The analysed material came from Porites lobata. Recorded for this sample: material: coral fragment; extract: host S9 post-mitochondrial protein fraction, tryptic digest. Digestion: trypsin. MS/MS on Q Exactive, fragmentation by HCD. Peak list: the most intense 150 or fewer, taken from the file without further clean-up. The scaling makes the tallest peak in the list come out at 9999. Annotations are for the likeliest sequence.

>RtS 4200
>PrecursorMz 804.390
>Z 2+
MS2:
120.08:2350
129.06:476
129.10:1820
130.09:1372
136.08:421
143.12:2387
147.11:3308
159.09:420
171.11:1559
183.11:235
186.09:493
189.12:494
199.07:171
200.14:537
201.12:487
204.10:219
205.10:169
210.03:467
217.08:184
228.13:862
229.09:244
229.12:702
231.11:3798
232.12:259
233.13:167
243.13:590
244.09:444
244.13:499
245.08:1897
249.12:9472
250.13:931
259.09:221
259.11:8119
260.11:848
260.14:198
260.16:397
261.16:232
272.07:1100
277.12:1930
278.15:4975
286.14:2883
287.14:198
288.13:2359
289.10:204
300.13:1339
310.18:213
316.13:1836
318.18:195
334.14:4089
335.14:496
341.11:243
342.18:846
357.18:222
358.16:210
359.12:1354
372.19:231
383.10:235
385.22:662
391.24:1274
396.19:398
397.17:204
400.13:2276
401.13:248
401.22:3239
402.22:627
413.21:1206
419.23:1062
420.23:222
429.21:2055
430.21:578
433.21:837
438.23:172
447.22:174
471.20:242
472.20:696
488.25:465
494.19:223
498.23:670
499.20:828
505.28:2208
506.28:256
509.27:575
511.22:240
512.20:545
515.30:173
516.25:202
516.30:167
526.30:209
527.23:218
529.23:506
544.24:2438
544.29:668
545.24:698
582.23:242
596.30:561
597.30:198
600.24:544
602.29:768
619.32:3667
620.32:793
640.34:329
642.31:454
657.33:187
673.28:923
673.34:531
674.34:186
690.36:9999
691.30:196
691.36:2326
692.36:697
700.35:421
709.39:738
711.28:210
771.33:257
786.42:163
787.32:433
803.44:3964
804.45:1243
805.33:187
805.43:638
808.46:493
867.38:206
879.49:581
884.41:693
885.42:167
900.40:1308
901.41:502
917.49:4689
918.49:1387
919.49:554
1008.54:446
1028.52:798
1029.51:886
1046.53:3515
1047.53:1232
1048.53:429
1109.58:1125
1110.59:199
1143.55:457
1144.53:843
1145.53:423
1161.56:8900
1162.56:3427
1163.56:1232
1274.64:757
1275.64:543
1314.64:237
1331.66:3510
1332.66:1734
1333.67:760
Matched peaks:
120.08 → immonium F
129.10 → y1-H2O
130.09 → y1-NH3
143.12 → GL-CO internal
147.11 → y1
171.11 → GL internal
200.14 → NI-CO internal
201.12 → LD-CO internal
205.10 → FG internal
217.08 → DE-CO internal
228.13 → NI internal
229.09 → NN internal
229.12 → LD internal
244.09 → EN internal
245.08 → DE internal
249.12 → a2
250.13 → a2 isotope
259.11 → b2-H2O
260.11 → b2-H2O isotope
260.14 → y2-H2O
277.12 → b2
278.15 → y2
286.14 → GLD internal
287.14 → GLD internal isotope
300.13 → ANN internal
316.13 → b3-H2O
318.18 → FGL internal
334.14 → b3
335.14 → b3 isotope
341.11 → DEN-H2O internal
342.18 → NNI internal
357.18 → ENI internal
358.16 → LDE internal
359.12 → DEN internal
391.24 → y3
413.21 → NIAN internal
419.23 → a4
429.21 → b4-H2O
430.21 → b4-H2O isotope
433.21 → FGLD internal
447.22 → b4
472.20 → LDEN internal
488.25 → y4-NH3
505.28 → y4
506.28 → y4 isotope
544.24 → b5-H2O
545.24 → b5-H2O isotope
602.29 → y5-NH3
619.32 → y5
620.32 → y5 isotope
657.33 → y12-H2O++
673.28 → b6-H2O
673.34 → y6-NH3
674.34 → y6-NH3 isotope
690.36 → y6
691.30 → b6
691.36 → y6 isotope
692.36 → y6 2nd isotope
786.42 → y7-NH3
787.32 → b7-H2O
917.49 → y8
918.49 → y8 isotope
1028.52 → y9-H2O
1029.51 → y9-NH3
1046.53 → y9
1047.53 → y9 isotope
1048.53 → y9 2nd isotope
1143.55 → y10-H2O
1144.53 → y10-NH3
1145.53 → y10-NH3 isotope
1161.56 → y10
1162.56 → y10 isotope
1163.56 → y10 2nd isotope
1274.64 → y11
1275.64 → y11 isotope
1314.64 → y12-NH3
1331.66 → y12
1332.66 → y12 isotope
1333.67 → y12 2nd isotope
Match: EFGLDENIANNIMK, confident
Molecular formula: C69H110N18O24S
Monoisotopic mass: 1606.7661 Da
Share of listed intensity explained: 75%
Protein match: fumarate hydratase (PLOB_00008782, A0ABN8QRP1)
Protein positions: 97-110
Protein's organism: Porites lobata
Order not fixed by the main ion series: E1-F2, N7-I8